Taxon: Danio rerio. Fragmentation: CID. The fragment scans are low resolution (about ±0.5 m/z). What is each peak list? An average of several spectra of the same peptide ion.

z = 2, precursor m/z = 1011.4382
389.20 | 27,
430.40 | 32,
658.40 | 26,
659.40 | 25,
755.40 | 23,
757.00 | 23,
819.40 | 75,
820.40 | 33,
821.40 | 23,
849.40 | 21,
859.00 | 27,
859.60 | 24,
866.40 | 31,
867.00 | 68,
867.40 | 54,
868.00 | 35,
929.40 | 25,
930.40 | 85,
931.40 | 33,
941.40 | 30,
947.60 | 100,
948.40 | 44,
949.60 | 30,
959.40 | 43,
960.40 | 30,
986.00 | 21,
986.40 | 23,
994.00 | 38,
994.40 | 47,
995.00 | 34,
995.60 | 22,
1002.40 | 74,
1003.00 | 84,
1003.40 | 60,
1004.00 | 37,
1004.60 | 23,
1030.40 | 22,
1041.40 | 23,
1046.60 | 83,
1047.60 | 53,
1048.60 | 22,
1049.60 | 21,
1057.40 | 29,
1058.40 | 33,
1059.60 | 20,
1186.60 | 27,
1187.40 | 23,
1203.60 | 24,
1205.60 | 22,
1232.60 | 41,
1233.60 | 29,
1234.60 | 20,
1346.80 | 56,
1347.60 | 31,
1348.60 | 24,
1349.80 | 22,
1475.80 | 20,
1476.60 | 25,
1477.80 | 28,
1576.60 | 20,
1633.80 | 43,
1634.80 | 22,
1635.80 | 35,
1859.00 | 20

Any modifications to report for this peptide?
Yes (carbamidomethylation on C1 and carbamidomethylation on C11).

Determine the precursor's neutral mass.
2020.862 Da, from (m/z − 1.00728) × 2.

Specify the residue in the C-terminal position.
Residue: lysine (K).

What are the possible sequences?
C(cam)EVGTENWVQC(cam)NDSPVK, 0.99

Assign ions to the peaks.
389.20 is b3; 430.40 is y4; 658.40 is b6-H2O; 819.40 is y7; 820.40 is y7 M+1; 867.00 is y15^2; 947.60 is y8; 948.40 is y8 M+1; 1002.40 is precursor-H2O^2; 1046.60 is y9; 1047.60 is y9 M+1; 1057.40 is b9-H2O; 1186.60 is b10-NH3; 1187.40 is b10-NH3 M+1; 1203.60 is b10; 1232.60 is y10; 1233.60 is y10 M+1; 1346.80 is y11; 1475.80 is y12; 1477.80 is b12; 1576.60 is y13; 1633.80 is y14; 1634.80 is y14 M+1

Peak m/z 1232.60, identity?
Ion: y10. m/z: 1232.60. Corresponds to the last 10 residues (WVQCNDSPVK), charge 1+.

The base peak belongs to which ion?
Ion: y8. m/z: 947.60. Corresponds to the last 8 residues (QCNDSPVK), charge 1+.

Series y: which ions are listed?
y4, y7, y8, y9, y10, y11, y12, y13, y14 and y15.

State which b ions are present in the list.
b3, b10 and b12.